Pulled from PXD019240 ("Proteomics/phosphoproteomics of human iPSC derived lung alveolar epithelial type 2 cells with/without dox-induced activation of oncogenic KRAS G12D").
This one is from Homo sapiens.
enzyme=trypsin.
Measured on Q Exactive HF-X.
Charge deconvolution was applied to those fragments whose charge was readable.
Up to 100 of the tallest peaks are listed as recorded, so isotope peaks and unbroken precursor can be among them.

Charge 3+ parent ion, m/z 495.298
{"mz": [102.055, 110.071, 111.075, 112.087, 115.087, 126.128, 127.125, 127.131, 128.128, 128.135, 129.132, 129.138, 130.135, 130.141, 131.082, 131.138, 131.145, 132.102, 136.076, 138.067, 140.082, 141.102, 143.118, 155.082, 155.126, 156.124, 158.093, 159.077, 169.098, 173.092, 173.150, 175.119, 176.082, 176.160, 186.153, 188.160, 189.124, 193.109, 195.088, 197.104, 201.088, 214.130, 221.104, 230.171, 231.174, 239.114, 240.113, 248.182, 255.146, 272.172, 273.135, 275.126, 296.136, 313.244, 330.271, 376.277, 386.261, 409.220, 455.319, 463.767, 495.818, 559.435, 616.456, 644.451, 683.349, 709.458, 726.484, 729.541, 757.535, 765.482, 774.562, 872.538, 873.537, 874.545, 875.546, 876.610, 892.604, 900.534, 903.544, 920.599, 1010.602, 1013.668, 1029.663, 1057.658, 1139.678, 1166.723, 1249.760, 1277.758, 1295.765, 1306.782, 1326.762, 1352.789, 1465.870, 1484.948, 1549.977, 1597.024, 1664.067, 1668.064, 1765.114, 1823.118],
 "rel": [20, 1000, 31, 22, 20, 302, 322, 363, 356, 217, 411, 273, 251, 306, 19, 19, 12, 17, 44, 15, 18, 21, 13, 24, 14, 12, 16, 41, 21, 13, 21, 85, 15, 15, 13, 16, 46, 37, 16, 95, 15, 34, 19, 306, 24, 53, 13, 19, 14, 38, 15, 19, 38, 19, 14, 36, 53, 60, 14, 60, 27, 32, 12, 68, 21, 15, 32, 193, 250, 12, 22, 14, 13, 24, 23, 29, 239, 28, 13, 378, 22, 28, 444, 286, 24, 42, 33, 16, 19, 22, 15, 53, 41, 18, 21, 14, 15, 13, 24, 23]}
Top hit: [TMT6plex]-K[TMT6plex]GIYHHTGL
Probability correct: 0.98
Formula: C63[13C]8H112N16[15N]2O16 | Calculated monoisotopic mass: 1482.8713 Da | From protein: Dipeptidyl peptidase 1 (CTSC, P53634) | Position in protein: 385-393 | Protein's organism: Homo sapiens | Measured neutral mass: 1482.872 Da | Termini: one end was not made by the enzyme | Stretches of unproven order: K1-G2, H6-T7
Identified fragments: 110.071: imm(H) | 111.075: imm(H)+i | 126.128: tag reporter | 127.125: tag reporter | 127.131: tag reporter | 128.128: tag reporter | 128.135: tag reporter | 129.132: tag reporter | 129.138: tag reporter | 130.135: tag reporter | 130.141: tag reporter | 131.082: TG-CO internal | 131.138: tag reporter | 131.145: tag reporter | 132.102: y1 | 136.076: imm(Y) | 159.077: TG internal | 189.124: y2 | 221.104: HT-H2O internal | 230.171: cleaved tag | 231.174: cleaved tag+i | 239.114: HT internal | 275.126: HH internal | 296.136: HTG internal | 409.220: y4-H2O | 559.435: a1 | 616.456: a2 | 644.451: b2 | 729.541: a3 | 757.535: b3 | 892.604: a4 | 920.599: b4 | 1029.663: a5 | 1057.658: b5 | 1277.758: b7-H2O | 1295.765: b7 | 1352.789: b8